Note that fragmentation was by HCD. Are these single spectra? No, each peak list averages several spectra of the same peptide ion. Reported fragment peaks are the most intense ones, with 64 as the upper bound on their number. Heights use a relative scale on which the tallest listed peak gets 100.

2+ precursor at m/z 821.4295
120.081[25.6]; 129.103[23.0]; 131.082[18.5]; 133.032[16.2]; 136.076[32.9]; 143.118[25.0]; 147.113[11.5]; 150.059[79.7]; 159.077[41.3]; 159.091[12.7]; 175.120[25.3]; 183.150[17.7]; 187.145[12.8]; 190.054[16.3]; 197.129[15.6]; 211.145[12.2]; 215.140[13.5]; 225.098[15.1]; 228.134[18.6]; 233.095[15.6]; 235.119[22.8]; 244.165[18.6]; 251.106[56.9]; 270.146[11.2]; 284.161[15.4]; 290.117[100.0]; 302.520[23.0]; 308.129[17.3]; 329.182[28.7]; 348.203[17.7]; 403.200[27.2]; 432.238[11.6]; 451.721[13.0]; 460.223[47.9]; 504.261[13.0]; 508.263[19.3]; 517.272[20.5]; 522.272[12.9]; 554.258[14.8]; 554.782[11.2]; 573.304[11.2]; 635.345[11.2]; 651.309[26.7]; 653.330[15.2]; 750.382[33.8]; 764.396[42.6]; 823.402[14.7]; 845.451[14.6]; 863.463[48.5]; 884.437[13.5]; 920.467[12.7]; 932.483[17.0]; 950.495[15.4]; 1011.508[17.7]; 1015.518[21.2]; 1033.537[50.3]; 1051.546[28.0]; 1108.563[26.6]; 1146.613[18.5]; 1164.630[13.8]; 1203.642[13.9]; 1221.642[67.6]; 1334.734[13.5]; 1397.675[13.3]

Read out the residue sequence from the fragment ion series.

Given a precursor m/z of 821.4295 and a charge of 2+, the neutral mass equals 1640.844 Da.

Reading from the C-terminal end, the y series starts at water plus a proton (19.018):
y1 150.059: +131.041 = M
y2 251.106: +101.047 = T
y3 308.129: +57.023 = G
From the end of the y ladder to the whole peptide (MH+): 1333.72 = a stretch of undetermined residues

b series, N-terminal residue first, counted from a proton (1.007):
b2 211.145: +210.138 = tentatively L/I + P, order unknown
b3 348.203: +137.058 = H
b5 522.272: +174.069 = maybe S + S
b7 764.396: +242.124 = tentatively E + L/I, or K + N, order unknown
b8 863.463: +99.067 = V
b9 950.495: +87.032 = S
b10 1051.546: +101.051 = T
b11 1164.630: +113.084 = L/I
b12 1221.642: +57.012 = G
b13 1334.734: +113.092 = L/I
What is left from the last b ion to MH+ less water: 289.11 = tentatively C + W, order unknown

Sequence with mass gaps: {210.138}H{174.069}{242.124}VSTLGLGTM. L stands for leucine or isoleucine, which have the same mass.

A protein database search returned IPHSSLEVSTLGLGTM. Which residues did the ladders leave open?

210.138 Da is IP, whose residues add up to 210.137.
174.069 Da is SS, whose residues add up to 174.064.
242.124 Da is LE, whose residues add up to 242.127.
Its calculated mass is 1640.844 Da, and the precursor gives 1640.844.

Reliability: almost certain
Matched peaks: GT-CO internal = 131.082, y1 = 150.059, GT internal = 159.077, a2 = 183.150, TL-CO internal = 187.145, TL-H2O internal = 197.129, b2 = 211.145, TL internal = 215.140, HS internal = 225.098, GLG internal = 228.134, y2-H2O = 233.095, PH internal = 235.119, y2 = 251.106, y3-H2O = 290.117, y3 = 308.129, GLGT internal = 329.182, b3 = 348.203, y4-H2O = 403.200, b8++ = 432.238, y5-H2O = 460.223, b5-H2O = 504.261, b10-H2O++ = 517.272, b5 = 522.272, y6-H2O = 573.304, PHSSLE internal = 651.309, b7 = 764.396, b8-H2O = 845.451, b8 = 863.463, b9-H2O = 932.483, b9 = 950.495, b10-H2O = 1033.537, b10 = 1051.546, b11-H2O = 1146.613, b11 = 1164.630, b12-H2O = 1203.642, b12 = 1221.642, b13 = 1334.734